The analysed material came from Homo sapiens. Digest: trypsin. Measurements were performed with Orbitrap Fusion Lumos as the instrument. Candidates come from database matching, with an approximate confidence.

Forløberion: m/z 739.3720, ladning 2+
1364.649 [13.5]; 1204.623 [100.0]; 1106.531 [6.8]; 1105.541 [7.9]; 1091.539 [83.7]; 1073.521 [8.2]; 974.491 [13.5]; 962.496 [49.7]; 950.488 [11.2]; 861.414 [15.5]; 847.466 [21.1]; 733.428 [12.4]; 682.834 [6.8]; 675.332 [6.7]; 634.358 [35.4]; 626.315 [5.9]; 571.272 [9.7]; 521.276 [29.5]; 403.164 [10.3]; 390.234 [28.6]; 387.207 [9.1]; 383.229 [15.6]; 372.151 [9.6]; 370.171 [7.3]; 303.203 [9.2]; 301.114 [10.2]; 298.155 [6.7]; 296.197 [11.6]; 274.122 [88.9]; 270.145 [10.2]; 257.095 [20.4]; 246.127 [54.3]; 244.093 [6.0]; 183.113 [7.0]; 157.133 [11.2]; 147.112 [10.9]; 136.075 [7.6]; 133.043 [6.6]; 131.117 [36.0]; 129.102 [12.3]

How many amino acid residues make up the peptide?
13 amino acid residues.

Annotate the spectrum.
m/z 147.112: y1 +K
m/z 303.203: y3 +GV
m/z 390.234: y4 +S
m/z 521.276: y5 +M
m/z 634.358: y6 +L
m/z 733.428: y7 +V
m/z 847.466: y8 +N
m/z 962.496: y9 +D
m/z 1091.539: y10 +E
m/z 1204.623: y11 +L
m/z 1364.649: y12 +C(+57.02)
m/z 682.834: y12 2+
m/z 274.122: b2 +IC(+57.02)
m/z 387.207: b3 +L
m/z 129.102: y1-H2O
m/z 1073.521: y10-H2O
m/z 246.127: a2
m/z 403.164: internal-C(+57.02)LE
m/z 133.043: Imm-C(cam)

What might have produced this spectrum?
IC(+57.02)LEDNVLMSGVK
Estimated probability: 99%
Could also be: none close

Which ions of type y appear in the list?
y1, y3, y4, y5, y6, y7, y8, y9, y10, y11 and y12.

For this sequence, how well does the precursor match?
Expected m/z 739.3731; deviation -1.5 ppm.